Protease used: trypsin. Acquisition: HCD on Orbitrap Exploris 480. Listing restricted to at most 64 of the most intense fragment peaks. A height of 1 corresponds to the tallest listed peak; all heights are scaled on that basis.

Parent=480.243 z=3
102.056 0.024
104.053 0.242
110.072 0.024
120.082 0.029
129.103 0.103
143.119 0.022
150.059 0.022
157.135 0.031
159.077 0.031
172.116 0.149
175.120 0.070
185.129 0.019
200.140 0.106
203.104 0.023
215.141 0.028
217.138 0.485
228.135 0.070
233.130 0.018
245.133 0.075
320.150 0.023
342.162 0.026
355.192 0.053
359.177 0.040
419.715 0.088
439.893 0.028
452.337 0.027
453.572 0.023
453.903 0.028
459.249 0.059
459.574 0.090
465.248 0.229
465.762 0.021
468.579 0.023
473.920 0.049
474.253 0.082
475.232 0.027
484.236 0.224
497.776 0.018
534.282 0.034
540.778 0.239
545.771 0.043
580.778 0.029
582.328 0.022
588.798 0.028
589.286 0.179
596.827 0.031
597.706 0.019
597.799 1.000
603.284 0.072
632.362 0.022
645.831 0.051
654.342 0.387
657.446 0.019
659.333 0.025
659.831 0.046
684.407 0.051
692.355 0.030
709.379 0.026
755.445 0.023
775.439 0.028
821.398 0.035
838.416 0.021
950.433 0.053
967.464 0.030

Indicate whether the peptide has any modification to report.
None to report.

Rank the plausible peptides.
MLNIEESAGYRR [0.99]

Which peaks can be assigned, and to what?
y1 175.120; y6 709.379; y6 2+ 355.192; y7 838.416; y7 2+ 419.715; y8 967.464; y8 2+ 484.236; y9 2+ 540.778; y10 2+ 597.799; y11 2+ 654.342; b2 245.133; b3 359.177; y4-NH3 534.282; y6-NH3 692.355; y7-NH3 821.398; y8-NH3 950.433; y8-H2O 2+ 475.232; y10-H2O 2+ 588.798; y10-NH3 2+ 589.286; y11-NH3 2+ 645.831; a2 217.138; internal SA 159.077; internal LN-CO 200.140; internal LN 228.135; imm. E 102.056; imm. M 104.053

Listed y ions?
y1, y6, y7, y8, y9, y10 and y11.

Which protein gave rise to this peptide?
DUF4351 domain-containing protein (SAMN02745219_02153, A0A1M6HZT2, Desulfofundulus thermosubterraneus), residues 234 to 245.

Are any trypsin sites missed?
After R11; 1 in total.